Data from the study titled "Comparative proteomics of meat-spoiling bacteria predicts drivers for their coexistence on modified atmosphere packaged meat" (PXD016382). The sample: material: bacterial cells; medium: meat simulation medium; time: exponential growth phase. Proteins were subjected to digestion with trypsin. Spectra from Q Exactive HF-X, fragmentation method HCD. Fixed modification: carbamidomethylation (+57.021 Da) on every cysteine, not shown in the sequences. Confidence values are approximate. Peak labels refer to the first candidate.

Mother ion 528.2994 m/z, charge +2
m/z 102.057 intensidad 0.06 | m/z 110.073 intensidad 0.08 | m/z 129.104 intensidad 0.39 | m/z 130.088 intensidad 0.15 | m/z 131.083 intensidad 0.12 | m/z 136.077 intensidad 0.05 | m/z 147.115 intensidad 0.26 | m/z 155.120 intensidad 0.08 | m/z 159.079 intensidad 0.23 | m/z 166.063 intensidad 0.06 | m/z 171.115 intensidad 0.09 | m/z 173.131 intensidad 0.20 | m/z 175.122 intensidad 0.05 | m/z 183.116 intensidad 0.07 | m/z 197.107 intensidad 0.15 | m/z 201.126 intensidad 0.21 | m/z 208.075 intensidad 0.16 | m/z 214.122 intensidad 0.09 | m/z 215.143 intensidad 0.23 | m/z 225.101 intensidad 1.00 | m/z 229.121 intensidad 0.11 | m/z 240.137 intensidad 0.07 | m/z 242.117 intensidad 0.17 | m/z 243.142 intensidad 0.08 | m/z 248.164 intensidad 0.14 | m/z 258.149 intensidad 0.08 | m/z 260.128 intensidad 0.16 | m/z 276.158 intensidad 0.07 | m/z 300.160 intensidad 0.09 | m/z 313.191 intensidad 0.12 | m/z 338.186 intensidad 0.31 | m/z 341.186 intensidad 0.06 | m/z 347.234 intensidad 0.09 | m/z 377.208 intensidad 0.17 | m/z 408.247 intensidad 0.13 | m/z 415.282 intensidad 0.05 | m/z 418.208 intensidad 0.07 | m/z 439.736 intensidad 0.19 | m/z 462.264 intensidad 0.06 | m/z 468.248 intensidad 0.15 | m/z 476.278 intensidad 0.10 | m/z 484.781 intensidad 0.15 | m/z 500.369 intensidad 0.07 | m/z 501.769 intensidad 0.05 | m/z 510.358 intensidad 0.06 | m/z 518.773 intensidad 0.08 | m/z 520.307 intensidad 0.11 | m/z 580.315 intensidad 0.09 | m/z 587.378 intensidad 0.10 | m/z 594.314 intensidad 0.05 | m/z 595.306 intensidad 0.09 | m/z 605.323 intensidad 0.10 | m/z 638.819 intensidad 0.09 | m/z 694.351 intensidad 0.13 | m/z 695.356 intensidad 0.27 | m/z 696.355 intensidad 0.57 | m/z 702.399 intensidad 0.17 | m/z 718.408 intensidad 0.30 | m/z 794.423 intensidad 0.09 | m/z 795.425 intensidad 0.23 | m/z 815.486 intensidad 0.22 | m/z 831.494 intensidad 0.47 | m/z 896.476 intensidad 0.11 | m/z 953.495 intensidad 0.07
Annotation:
147.115	y1
276.158	y2
377.208	y3
476.278	y4
605.323	y5
718.408	y6
831.494	y7
484.781	y8++
225.101	b2
338.186	b3
580.315	b5
129.104	y1-H2O
130.088	y1-NH3
258.149	y2-H2O
197.107	a2
102.057	immonium E
110.073	immonium H
What it could be:
1) SHLIEVTEK [99%]
PTMs: none
Precursor mass error: +17.4 ppm
Share of listed intensity explained: 40%
Bonds covered: 8 of 8
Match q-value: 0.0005
Order taken from the database: none